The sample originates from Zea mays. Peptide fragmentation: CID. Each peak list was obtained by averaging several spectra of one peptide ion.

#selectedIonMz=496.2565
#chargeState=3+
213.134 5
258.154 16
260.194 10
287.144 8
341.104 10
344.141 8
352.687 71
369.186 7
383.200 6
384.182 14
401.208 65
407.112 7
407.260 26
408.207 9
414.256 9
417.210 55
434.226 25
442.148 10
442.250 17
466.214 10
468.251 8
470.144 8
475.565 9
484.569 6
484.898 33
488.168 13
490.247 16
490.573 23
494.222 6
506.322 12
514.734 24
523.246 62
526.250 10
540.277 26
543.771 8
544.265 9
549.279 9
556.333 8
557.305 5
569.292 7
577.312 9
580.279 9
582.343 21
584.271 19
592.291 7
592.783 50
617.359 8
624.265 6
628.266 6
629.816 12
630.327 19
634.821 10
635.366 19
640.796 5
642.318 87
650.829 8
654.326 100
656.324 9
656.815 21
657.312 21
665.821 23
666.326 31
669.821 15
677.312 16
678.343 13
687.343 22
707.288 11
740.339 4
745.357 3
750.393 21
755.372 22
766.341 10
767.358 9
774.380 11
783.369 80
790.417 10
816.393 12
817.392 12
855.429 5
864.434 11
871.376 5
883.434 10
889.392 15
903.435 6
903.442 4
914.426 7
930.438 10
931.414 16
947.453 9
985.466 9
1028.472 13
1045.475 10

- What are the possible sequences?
  WVRPDEFRPER 99%

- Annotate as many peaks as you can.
    258.154 a(2)
  352.687 y(5) 2+
  369.186 internal-RPD
  383.200 y(3)-H2O
  384.182 y(3)-NH3
  401.208 y(3)
  408.207 y(6)-H2O 2+
  414.256 a(3)
  417.210 y(6) 2+
  434.226 y(10) 3+
  442.250 b(3)
  466.214 y(7)-NH3 2+
  468.251 internal-VRPD
  490.247 p-H2O 3+
  490.573 p-NH3 3+
  514.734 y(8)-NH3 2+
  523.246 y(8) 2+
  540.277 y(4)-NH3
  543.771 b(8) 2+
  544.265 b(8) 2+ isotope
  557.305 y(4)
  592.291 b(9) 2+
  592.783 y(9)-NH3 2+
  642.318 y(10)-NH3 2+
  650.829 y(10) 2+
  654.326 b(5)
  656.815 b(10) 2+
  657.312 b(10) 2+ isotope
  687.343 y(5)-NH3
  755.372 a(6)
  766.341 b(6)-NH3
  783.369 b(6)
  816.393 y(6)-NH3
  817.392 y(6)-NH3 isotope
  930.438 b(7)
  931.414 y(7)-NH3
  1028.472 y(8)-NH3
  1045.475 y(8)